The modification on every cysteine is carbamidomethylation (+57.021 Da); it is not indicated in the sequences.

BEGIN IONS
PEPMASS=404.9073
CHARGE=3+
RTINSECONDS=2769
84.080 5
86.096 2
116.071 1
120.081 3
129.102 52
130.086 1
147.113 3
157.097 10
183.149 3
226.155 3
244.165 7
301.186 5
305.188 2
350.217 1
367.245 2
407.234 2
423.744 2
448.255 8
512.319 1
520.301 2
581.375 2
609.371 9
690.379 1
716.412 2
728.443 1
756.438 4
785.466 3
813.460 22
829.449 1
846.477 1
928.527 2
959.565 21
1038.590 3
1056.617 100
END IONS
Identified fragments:
| m/z | ion |
|---|---|
| 147.113 | y1 +K |
| 244.165 | y2 +P |
| 301.186 | y3 +G |
| 448.255 | y4 +F |
| 690.379 | y6 +IE |
| 846.477 | y7 +R |
| 423.744 | y7++ |
| 959.565 | y8 +L |
| 1056.617 | y9 +P |
| 157.097 | b2 +GV |
| 130.086 | y1-NH3 |
| 829.449 | y7-NH3 |
| 520.301 | y9-NH3++ |
| 129.102 | a2 |
| 226.155 | a3 |
| 367.245 | int PLR |
| 512.319 | int LRIE |
| 609.371 | int PLRIE |
| 756.438 | int PLRIEF |
| 84.080 | K-NH3 immonium |
| 86.096 | L/I immonium |
| 120.081 | F immonium |
Proposed peptide: GVPLRIEFGPK
Estimated probability: 0.99
Modified residues: none | Formula: C57H93N15O14 | Calculated monoisotopic mass: 1211.7026 Da | Mass error: -2.1 ppm | Share of listed intensity explained: 84% | Cleavages seen: 8 of 10 | From protein: Proline--tRNA ligase (SMACR_01158, A0A8S8ZFQ8) | Protein positions: 383-393 | Neutral mass: 1211.700 Da | Stretches of unproven order: G1-V2, I6-E7

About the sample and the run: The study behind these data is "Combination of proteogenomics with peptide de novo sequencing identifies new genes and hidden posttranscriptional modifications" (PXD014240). The sample comes from Sordaria macrospora. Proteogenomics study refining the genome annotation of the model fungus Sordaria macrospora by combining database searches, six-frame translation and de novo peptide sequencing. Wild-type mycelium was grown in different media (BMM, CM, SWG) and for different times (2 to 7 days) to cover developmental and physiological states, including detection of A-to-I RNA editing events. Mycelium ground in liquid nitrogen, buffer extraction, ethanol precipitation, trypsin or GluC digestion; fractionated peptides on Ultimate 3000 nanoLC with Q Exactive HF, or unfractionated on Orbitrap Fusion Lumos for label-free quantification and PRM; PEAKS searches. Sample conditions: strain: R19027 (wild type); genotype: wild type; genome: PRJNA391581; material: mycelium; time: 7 days; medium: BMM liquid medium; method: trypsin digestion, pH 8. Proteolytic enzyme: trypsin.